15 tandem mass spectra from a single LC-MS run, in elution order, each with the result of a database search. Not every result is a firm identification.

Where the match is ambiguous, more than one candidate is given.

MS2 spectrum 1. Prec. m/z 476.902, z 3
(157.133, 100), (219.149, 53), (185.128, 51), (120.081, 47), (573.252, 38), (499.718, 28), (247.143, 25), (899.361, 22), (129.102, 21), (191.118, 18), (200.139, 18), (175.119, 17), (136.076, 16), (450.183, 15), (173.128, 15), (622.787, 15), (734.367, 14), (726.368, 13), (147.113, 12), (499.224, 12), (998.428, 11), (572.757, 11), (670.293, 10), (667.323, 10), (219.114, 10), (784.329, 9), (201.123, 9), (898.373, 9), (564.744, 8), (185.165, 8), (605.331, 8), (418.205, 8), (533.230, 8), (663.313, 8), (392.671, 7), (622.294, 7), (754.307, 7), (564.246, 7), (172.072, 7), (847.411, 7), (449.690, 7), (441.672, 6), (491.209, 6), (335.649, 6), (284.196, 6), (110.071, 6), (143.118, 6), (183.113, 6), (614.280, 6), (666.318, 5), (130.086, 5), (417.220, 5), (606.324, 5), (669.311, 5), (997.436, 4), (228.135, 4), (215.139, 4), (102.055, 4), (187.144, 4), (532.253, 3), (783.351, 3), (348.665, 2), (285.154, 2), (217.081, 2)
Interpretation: ALVFVDNHDNQ[Deamidated]R
Chance of being right: 80%
Other candidates: ALVFVDNHDN[Deamidated]QR 15%
Fragment assignments (best match): a2 = 157.133; internal-VF-CO = 219.149; b2 = 185.128; F immonium = 120.081; y9(2+) = 573.252; y8(2+) = 499.718; internal-VF = 247.143; y7 = 899.361; y1 = 175.119; y7(2+) = 450.183; y10(2+) = 622.787; y8 = 998.428; y5 = 670.293; y6 = 784.329; y9-NH3(2+) = 564.744; y3 = 418.205; y4 = 533.230; y6(2+) = 392.671; y9-H2O(2+) = 564.246; y7-NH3(2+) = 441.672; y8-NH3(2+) = 491.209; y5(2+) = 335.649; b3 = 284.196; H immonium = 110.071; y10-NH3(2+) = 614.280

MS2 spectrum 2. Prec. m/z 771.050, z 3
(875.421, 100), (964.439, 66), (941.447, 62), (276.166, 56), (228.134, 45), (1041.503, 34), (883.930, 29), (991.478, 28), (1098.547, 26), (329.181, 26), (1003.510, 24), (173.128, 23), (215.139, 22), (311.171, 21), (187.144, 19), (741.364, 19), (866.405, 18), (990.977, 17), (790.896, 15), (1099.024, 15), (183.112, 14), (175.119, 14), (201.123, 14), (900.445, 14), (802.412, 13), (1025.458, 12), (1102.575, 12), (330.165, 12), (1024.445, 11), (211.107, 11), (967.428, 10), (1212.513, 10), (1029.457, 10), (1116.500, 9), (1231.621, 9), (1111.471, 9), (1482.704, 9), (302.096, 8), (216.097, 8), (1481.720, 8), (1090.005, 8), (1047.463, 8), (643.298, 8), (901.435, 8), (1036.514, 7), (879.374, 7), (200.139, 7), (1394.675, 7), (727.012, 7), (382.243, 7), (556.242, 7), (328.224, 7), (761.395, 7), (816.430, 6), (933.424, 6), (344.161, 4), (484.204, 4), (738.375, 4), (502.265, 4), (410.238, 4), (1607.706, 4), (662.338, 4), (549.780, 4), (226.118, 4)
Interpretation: INTVDGEVSYEVKPGTQTDTR via the M+2 peak
Chance of being right: 99%
Fragment assignments: y8 = 875.421; y17(2+) = 941.447; y2 = 276.166; b2 = 228.134; y19(2+) = 1041.503; y16(2+) = 883.930; y18(2+) iso1 = 991.478; b3 = 329.181; y9 = 1003.510; internal-TV-CO = 173.128; b3-H2O = 311.171; y13(2+) = 741.364; y18(2+) = 990.977; y14(2+) = 790.896; internal-TV-H2O = 183.112; y1 = 175.119; internal-TV = 201.123; b17-H2O(2+) = 900.445; y10 = 1102.575; b2-NH3 = 211.107; y11 = 1231.621; internal-DGE = 302.096; internal-NT = 216.097; y13 = 1481.720; y20-NH3(2+) = 1090.005; a2 = 200.139; y12 = 1394.675; internal-VKPG = 382.243; y9(2+) = 502.265; b4-H2O = 410.238

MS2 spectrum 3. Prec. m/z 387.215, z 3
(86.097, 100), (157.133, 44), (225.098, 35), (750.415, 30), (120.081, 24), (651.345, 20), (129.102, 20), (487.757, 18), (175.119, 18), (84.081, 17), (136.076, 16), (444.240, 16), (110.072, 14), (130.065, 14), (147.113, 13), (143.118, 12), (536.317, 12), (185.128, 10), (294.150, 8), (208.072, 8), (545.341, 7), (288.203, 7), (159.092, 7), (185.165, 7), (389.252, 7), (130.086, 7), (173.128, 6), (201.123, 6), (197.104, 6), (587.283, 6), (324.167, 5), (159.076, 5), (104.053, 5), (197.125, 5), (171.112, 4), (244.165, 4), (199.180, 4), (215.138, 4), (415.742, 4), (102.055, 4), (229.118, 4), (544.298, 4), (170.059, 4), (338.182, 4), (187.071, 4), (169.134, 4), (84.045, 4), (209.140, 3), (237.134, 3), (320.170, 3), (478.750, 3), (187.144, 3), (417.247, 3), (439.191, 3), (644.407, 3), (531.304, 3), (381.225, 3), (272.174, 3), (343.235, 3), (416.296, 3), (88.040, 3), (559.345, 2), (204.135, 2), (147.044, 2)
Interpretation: ALSHVDFTLR via the M+1 peak
Chance of being right: 99%
Fragment assignments: L/I immonium = 86.097; a2 = 157.133; internal-SH = 225.098; y6 = 750.415; F immonium = 120.081; y5 = 651.345; y8(2+) = 487.757; y1 = 175.119; y7(2+) = 444.240; H immonium = 110.072; y4 = 536.317; b2 = 185.128; y2 = 288.203; y3 = 389.252; internal-LS-CO = 173.128; internal-LS = 201.123; internal-SH-CO = 197.104; internal-SHV = 324.167; a3 = 244.165; internal-TL = 215.138; y9(2+) = 544.298; internal-LSH = 338.182; internal-HV-CO = 209.140; internal-HV = 237.134; internal-LSH-H2O = 320.170; y8-H2O(2+) = 478.750; internal-TL-CO = 187.144; internal-SHVD = 439.191; D immonium = 88.040

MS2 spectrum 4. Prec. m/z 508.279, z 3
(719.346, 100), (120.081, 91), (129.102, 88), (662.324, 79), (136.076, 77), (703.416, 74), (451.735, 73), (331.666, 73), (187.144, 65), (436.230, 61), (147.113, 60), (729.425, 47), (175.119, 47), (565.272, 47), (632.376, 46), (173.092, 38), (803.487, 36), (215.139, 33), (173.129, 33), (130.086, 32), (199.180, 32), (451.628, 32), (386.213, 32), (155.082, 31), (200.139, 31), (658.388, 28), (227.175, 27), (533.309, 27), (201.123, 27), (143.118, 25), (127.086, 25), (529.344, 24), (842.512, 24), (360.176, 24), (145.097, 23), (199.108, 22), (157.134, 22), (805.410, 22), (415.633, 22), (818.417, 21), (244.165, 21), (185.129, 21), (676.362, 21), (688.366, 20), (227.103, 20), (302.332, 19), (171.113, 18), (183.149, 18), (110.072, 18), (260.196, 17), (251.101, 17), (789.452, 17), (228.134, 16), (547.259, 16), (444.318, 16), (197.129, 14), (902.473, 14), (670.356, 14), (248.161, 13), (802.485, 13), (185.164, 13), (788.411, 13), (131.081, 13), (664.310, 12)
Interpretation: KTVGFVAVGPEGGFR via the M+2 peak
Chance of being right: 99%
Fragment assignments: y7 = 719.346; F immonium = 120.081; y6 = 662.324; b7 = 703.416; y6(2+) = 331.666; y4 = 436.230; y1 = 175.119; y5 = 565.272; b6 = 632.376; b8 iso1 = 803.487; b5 = 533.309; y7(2+) = 360.176; y8 = 818.417; internal-AVG = 228.134; y5-H2O = 547.259; b8 = 802.485

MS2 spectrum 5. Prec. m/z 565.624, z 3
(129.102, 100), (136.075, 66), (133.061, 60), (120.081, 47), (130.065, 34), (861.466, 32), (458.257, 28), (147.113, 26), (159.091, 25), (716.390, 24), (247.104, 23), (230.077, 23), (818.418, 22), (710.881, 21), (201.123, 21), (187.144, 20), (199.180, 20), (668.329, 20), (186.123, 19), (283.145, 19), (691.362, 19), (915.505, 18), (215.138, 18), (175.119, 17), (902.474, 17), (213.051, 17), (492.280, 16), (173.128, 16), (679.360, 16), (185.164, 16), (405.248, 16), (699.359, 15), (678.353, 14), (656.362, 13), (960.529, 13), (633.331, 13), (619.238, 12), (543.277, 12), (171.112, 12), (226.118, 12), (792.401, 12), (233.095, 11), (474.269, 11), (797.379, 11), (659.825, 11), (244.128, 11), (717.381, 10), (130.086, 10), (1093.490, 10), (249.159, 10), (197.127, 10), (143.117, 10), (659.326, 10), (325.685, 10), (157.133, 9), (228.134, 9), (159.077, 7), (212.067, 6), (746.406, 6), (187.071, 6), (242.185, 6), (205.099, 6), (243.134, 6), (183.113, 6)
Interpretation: KLYSWNGEDKLINN via the M+1 peak
Chance of being right: 99%
Fragment assignments: Y immonium = 136.075; y1 = 133.061; W immonium = 159.091; y6 = 716.390; y2 = 247.104; y2-NH3 = 230.077; b4 = 492.280; b5 iso1 = 679.360; b3 = 405.248; y6-NH3 = 699.359; b5 = 678.353; b6 = 792.401; b4-H2O = 474.269; b11-NH3(2+) iso1 = 659.825; b9 = 1093.490; b11-NH3(2+) = 659.326; b2 = 242.185

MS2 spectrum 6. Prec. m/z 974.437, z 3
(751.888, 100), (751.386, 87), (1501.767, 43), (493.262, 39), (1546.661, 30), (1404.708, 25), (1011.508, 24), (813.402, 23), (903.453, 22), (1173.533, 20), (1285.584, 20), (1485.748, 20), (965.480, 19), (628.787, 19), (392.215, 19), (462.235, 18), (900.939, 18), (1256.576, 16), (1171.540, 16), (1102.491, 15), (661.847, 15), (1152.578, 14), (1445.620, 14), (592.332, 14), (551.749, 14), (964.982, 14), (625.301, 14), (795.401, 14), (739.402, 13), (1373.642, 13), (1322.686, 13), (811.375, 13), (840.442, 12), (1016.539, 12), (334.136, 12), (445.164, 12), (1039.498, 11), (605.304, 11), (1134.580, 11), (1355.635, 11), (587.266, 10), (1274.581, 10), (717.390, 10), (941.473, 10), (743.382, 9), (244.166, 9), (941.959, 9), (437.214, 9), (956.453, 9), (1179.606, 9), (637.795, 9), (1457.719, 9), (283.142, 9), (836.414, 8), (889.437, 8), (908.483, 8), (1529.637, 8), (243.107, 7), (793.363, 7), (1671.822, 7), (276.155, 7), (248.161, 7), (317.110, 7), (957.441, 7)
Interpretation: EGIHPNYYQATVTC[Carbamidomethyl]NC[Carbamidomethyl]GNTFVTGSTK via the M+2 peak
Chance of being right: 99%
Fragment assignments: y5 = 493.262; y14 = 1546.661; y10 = 1011.508; b10 = 1173.533; y12 = 1285.584; b11-H2O(2+) = 628.787; y4 = 392.215; internal-NTFV = 462.235; b11-H2O = 1256.576; y11 = 1171.540; b9 = 1102.491; y13 = 1445.620; y6 = 592.332; b9(2+) = 551.749; y7 = 739.402; b12 = 1373.642; b7 = 811.375; y8 = 840.442; b12-H2O = 1355.635; b10(2+) = 587.266; b11 = 1274.581; b4 = 437.214; b11(2+) = 637.795; y14-NH3 = 1529.637; b7-H2O = 793.363; y2 = 248.161

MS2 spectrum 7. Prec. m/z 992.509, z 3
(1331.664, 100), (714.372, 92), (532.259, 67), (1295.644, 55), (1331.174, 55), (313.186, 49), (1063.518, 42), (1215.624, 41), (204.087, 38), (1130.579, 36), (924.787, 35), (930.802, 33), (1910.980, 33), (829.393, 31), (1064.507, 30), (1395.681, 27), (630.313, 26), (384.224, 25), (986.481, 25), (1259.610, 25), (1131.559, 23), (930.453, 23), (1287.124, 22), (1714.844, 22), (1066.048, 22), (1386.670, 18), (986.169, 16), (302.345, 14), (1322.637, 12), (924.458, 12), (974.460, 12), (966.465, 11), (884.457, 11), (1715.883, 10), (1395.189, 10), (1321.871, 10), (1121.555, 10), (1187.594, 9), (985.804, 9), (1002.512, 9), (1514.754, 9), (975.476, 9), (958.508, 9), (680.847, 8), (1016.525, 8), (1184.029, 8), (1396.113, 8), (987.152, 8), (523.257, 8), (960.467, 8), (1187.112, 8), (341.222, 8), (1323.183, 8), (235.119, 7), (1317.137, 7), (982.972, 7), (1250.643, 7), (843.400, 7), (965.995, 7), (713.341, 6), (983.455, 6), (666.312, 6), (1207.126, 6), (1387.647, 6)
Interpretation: ALQAC[Carbamidomethyl]GLEVTSIRDVTPVPHN[Deamidated]GC[Carbamidomethyl]RPPK via the M+2 peak
Chance of being right: 75%
Fragment assignments: b7 = 714.372; y9(2+) = 532.259; y23(2+) = 1295.644; y24(2+) = 1331.174; b3 = 313.186; y9 = 1063.518; y22(2+) = 1215.624; b21(2+) = 1130.579; b18 = 1910.980; y7 = 829.393; y25(2+) iso1 = 1395.681; y11(2+) = 630.313; b4 = 384.224; y11 = 1259.610; y23-NH3(2+) = 1287.124; y19(2+) = 1066.048; y25-NH3(2+) = 1386.670; parent-NH3(3+) = 986.169; y24-NH3(2+) = 1322.637; b9-H2O = 924.458; y8 = 966.465; y25(2+) = 1395.189; b21-H2O(2+) = 1121.555; b14 = 1514.754; y12(2+) = 680.847; y18(2+) = 1016.525; y21(2+) = 1187.112; y3 = 341.222; internal-PH = 235.119; b24(2+) = 1317.137; b8 = 843.400; y17(2+) = 965.995; y22-NH3(2+) = 1207.126

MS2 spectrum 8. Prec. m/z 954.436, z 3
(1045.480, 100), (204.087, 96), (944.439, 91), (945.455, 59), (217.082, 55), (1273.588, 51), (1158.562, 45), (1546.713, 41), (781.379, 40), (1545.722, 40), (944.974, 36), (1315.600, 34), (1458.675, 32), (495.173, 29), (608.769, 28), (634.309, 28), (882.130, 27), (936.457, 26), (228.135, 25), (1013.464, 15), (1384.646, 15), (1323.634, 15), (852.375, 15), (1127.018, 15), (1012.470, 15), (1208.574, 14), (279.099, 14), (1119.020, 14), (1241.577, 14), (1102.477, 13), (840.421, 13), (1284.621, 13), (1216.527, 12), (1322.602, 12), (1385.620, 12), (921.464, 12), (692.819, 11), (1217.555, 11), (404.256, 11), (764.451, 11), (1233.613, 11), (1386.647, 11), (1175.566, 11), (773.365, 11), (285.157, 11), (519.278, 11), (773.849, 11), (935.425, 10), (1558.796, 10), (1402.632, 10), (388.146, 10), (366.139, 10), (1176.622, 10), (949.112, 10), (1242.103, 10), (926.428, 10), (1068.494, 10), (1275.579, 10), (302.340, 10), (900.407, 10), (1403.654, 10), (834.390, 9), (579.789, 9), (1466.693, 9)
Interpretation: TDYDLTQHQNVSGQDLTYFDDEKK via the M+1 peak
Chance of being right: 99%
Fragment assignments: y8 = 1045.480; y7 = 944.439; b2 = 217.082; y10 = 1273.588; y9 = 1158.562; y13 iso1 = 1546.713; y6 = 781.379; y13 = 1545.722; b11 = 1315.600; y12 = 1458.675; b4 = 495.173; b10(2+) = 608.769; y5 = 634.309; y11-NH3 = 1384.646; y19(2+) = 1127.018; y17(2+) = 1012.470; internal-DY = 279.099; b9 = 1102.477; b10 = 1216.527; y22(2+) = 1322.602; b12-NH3 = 1385.620; b12-H2O(2+) = 692.819; y3 = 404.256; y13(2+) = 773.365; y4 = 519.278; y16-NH3(2+) = 935.425; b12 = 1402.632; internal-SGQD = 388.146; y7-H2O = 926.428; y9(2+) = 579.789

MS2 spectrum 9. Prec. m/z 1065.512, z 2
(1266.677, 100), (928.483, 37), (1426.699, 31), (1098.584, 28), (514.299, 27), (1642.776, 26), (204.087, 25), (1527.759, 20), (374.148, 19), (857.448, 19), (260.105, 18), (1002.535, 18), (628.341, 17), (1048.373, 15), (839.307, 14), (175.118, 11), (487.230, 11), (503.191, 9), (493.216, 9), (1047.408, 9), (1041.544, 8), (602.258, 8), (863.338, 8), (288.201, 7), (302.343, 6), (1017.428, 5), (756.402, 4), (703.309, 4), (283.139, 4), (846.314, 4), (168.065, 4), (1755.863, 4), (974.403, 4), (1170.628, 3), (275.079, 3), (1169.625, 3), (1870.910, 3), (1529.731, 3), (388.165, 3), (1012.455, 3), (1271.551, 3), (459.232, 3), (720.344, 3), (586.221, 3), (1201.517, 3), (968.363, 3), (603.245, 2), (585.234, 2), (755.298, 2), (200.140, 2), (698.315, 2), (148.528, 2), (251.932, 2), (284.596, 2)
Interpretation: VC[Carbamidomethyl]NLDTC[Carbamidomethyl]PAGIATQNPELR via the M+1 peak
Chance of being right: 99%
Fragment assignments: y12 = 1266.677; y8 = 928.483; y13 = 1426.699; y10 = 1098.584; y4 = 514.299; y15 = 1642.776; y14 = 1527.759; b3 = 374.148; y7 = 857.448; b2 = 260.105; y5 = 628.341; y1 = 175.118; b4 = 487.230; internal-C[Carbamidomethyl]NLD = 503.191; b5 = 602.258; b7 = 863.338; y2 = 288.201; y6 = 756.402; b6 = 703.309; b7-NH3 = 846.314; y16 = 1755.863; y11 iso1 = 1170.628; internal-C[Carbamidomethyl]N = 275.079; y11 = 1169.625; internal-C[Carbamidomethyl]NL = 388.165; b11 = 1201.517; b5-NH3 = 585.234

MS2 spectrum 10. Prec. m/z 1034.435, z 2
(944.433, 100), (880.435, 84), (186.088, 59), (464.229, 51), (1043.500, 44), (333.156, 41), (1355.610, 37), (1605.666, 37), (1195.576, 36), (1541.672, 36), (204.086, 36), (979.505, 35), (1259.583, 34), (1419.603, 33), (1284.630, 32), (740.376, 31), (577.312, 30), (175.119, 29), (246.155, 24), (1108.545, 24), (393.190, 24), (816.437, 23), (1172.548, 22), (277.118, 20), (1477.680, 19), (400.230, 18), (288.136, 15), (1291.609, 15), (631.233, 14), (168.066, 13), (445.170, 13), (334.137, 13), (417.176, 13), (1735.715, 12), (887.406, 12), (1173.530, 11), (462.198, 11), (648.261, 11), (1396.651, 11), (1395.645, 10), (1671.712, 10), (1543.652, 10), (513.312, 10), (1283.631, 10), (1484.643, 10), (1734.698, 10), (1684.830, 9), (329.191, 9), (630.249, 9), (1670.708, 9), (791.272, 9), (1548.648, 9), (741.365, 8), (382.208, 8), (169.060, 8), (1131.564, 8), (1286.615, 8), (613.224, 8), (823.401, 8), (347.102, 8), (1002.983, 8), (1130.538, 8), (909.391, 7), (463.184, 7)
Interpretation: ANFMGEC[Carbamidomethyl]TEVGMYIAMSR via the M+1 peak
Chance of being right: 70%
Other candidates: AN[Deamidated]FMGEC[Carbamidomethyl]TEVGMYIAMSR 10%
Fragment assignments (best match): b2 = 186.088; y4 = 464.229; b3 = 333.156; y6 = 740.376; y5 = 577.312; y1 = 175.119; y3 = 393.190; internal-VGM = 288.136; b2-NH3 = 169.060; internal-GEC[Carbamidomethyl] = 347.102

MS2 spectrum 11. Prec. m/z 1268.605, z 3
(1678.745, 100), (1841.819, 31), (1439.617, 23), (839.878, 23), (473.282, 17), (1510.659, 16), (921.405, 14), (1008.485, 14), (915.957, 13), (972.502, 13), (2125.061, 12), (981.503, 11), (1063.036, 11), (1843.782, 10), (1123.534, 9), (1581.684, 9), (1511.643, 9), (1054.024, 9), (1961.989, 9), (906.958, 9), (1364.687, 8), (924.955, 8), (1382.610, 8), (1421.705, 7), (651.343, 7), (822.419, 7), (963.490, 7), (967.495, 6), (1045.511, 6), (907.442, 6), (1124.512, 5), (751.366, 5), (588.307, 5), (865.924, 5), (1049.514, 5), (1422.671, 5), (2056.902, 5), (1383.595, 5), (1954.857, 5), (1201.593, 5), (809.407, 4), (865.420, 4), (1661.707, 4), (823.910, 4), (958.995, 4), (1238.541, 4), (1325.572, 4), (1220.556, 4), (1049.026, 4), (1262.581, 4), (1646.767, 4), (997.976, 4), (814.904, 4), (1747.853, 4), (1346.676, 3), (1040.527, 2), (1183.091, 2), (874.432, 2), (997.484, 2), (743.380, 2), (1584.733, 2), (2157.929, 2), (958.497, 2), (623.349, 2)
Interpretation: ELASLHGTKYTYGPGATTIYPAAGGSDDWAYDQGIR via the M+1 peak
Chance of being right: 99%
Fragment assignments: y16 = 1678.745; y17 = 1841.819; y13 = 1439.617; y16(2+) = 839.878; y4 = 473.282; y14 = 1510.659; y17(2+) = 921.405; y8 = 1008.485; b18-H2O(2+) = 915.957; b19-H2O(2+) = 972.502; b20 = 2125.061; b19(2+) = 981.503; b20(2+) = 1063.036; y9 = 1123.534; y15 = 1581.684; b20-H2O(2+) = 1054.024; b19 = 1961.989; b12 = 1364.687; b18(2+) = 924.955; y12 = 1382.610; b13 = 1421.705; b6 = 651.343; y7 = 822.419; y6 = 751.366; y5 = 588.307; b17-NH3(2+) = 865.924; y18 = 1954.857; b8 = 809.407; b17-H2O(2+) = 865.420; y16-NH3 = 1661.707; b16(2+) = 823.910; y10 = 1238.541; y11 = 1325.572; parent-NH3(3+) = 1262.581; b16-H2O(2+) = 814.904; b17 = 1747.853; b12-H2O = 1346.676; b17(2+) = 874.432; a6 = 623.349

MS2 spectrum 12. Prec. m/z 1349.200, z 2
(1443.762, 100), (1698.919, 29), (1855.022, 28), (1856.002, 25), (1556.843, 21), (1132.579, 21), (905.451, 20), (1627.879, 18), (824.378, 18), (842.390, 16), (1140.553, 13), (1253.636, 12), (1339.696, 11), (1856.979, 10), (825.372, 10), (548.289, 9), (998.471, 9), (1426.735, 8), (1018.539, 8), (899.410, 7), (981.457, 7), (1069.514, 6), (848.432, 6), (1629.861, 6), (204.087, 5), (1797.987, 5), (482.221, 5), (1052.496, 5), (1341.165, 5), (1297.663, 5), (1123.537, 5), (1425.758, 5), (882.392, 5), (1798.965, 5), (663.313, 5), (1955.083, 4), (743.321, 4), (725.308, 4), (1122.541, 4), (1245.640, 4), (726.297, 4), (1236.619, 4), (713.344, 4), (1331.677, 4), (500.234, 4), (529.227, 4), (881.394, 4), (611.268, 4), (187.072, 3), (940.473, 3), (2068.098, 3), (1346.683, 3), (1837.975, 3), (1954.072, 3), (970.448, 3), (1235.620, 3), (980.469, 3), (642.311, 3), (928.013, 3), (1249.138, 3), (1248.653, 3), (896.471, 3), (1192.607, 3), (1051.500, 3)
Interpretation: EALGEENVGVAALPTINIGGKDC[Carbamidomethyl]QLK via the M+1 peak
Chance of being right: 99%
Fragment assignments: y13 = 1443.762; y16 = 1698.919; y18 = 1855.022; y14 = 1556.843; y10 = 1132.579; y8 = 905.451; y15 = 1627.879; b8-H2O = 824.378; b8 = 842.390; b12 = 1140.553; b13 = 1253.636; parent-H2O(2+) = 1339.696; y4 = 548.289; b10 = 998.471; y13-NH3 = 1426.735; y9 = 1018.539; b9 = 899.410; b10-NH3 = 981.457; b11 = 1069.514; y7 = 848.432; y17 = 1797.987; b5-H2O = 482.221; b11-NH3 = 1052.496; b12-NH3 = 1123.537; y13-H2O = 1425.758; b9-NH3 = 882.392; y5 = 663.313; y19 iso1 = 1955.083; b7 = 743.321; b7-H2O = 725.308; b12-H2O = 1122.541; b7-NH3 = 726.297; b13-NH3 = 1236.619; b5 = 500.234; b9-H2O = 881.394; b6-H2O = 611.268; internal-GE = 187.072; y18-NH3 = 1837.975; y19 = 1954.072; b13-H2O = 1235.620; b10-H2O = 980.469; y18(2+) = 928.013; y24(2+) = 1248.653; b11-H2O = 1051.500

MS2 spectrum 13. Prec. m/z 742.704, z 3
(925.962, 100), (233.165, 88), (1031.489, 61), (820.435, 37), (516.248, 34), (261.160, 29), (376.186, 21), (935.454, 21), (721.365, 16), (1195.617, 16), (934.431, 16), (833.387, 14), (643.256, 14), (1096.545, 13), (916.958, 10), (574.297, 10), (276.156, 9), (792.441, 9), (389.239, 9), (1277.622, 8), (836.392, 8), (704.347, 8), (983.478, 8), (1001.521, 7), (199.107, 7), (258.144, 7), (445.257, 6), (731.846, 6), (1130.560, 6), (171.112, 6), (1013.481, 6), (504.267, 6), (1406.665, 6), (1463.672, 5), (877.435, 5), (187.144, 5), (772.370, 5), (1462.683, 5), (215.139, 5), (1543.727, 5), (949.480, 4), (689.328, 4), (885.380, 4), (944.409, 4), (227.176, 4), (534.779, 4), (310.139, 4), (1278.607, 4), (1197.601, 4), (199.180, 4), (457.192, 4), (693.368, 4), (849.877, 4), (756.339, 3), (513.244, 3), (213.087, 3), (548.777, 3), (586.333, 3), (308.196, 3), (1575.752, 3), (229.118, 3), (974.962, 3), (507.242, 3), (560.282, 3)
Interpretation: no reliable match

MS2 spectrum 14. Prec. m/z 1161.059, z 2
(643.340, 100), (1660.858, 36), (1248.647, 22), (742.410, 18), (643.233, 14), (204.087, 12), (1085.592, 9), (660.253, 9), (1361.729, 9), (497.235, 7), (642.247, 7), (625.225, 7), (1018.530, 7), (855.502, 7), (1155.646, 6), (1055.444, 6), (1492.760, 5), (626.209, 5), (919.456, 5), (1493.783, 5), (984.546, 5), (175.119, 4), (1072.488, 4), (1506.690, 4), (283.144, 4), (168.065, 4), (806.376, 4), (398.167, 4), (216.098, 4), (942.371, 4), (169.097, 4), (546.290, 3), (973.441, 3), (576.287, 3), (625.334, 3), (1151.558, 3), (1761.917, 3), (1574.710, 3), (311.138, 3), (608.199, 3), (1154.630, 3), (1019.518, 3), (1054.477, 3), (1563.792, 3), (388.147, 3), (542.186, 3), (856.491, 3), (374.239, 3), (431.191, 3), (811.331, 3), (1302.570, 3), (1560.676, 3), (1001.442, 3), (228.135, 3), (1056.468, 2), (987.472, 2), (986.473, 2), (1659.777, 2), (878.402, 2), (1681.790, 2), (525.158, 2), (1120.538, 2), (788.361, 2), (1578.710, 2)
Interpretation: GNTGDNTPAMIYTEIVPGDQVK via the M+1 peak
Chance of being right: 99%
Fragment assignments: y6 = 643.340; y15 = 1660.858; y11 = 1248.647; y7 = 742.410; b7-NH3 = 643.233; y10 = 1085.592; b7 = 660.253; y12 = 1361.729; internal-PGDQV = 497.235; b7-H2O = 642.247; y8 = 855.502; b11-NH3 = 1055.444; y13 = 1492.760; y9 = 984.546; b11 = 1072.488; internal-PGDQ = 398.167; internal-NT = 216.098; b10-NH3 = 942.371; internal-PA = 169.097; y5 = 546.290; internal-PAMIY = 576.287; y6-H2O = 625.334; parent-H2O(2+) = 1151.558; y16 = 1761.917; b11-H2O = 1054.477; y14 = 1563.792; internal-NTGD = 388.147; b6-NH3 = 542.186; y3 = 374.239; b9-NH3 = 811.331; b15-H2O = 1560.676; internal-QV = 228.135; y18-NH3(2+) = 987.472; b16-H2O = 1659.777; b15 = 1578.710

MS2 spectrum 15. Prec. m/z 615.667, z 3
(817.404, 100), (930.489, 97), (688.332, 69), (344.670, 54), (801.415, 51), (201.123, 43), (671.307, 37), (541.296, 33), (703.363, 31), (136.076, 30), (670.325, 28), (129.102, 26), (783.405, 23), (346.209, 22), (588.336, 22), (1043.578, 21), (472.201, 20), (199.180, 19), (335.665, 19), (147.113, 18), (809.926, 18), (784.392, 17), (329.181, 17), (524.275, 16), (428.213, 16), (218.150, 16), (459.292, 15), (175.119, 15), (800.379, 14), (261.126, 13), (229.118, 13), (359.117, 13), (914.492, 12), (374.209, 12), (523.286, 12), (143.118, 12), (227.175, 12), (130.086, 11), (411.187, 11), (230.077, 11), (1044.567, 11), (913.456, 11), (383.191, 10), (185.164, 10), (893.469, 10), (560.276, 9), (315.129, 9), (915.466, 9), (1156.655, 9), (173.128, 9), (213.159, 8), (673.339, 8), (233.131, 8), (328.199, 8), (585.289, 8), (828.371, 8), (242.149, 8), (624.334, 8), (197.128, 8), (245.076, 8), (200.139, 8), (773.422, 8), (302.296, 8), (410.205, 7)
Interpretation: QADIIM[Oxidation]ILINDELQAK via the M+1 peak
Chance of being right: 99%
Fragment assignments: y7 = 817.404; y8 = 930.489; b6 = 688.332; b7 = 801.415; y2-NH3 = 201.123; b6-NH3 = 671.307; b5 = 541.296; y6 = 703.363; b6-H2O = 670.325; y1-H2O = 129.102; b7-H2O = 783.405; y3 = 346.209; y5 = 588.336; y9 = 1043.578; internal-INDE = 472.201; internal-II-CO = 199.180; y1 = 147.113; b7-NH3 = 784.392; y3-NH3 = 329.181; b5-NH3 = 524.275; b4 = 428.213; y2 = 218.150; y4 = 459.292; y7-NH3 = 800.379; internal-IM[Oxidation] = 261.126; internal-DI = 229.118; internal-NDE = 359.117; b8 = 914.492; internal-IIM[Oxidation] = 374.209; b5-H2O = 523.286; internal-II = 227.175; y1-NH3 = 130.086; b4-NH3 = 411.187; internal-ND = 230.077; y8-NH3 = 913.456; b3 = 315.129; y10 = 1156.655; internal-IM[Oxidation]-CO = 233.131; y3-H2O = 328.199; internal-LQ = 242.149; b6-CH4SO = 624.334; internal-DE = 245.076; y2-H2O = 200.139; a7 = 773.422; b4-H2O = 410.205

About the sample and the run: Cleavage enzyme: trypsin.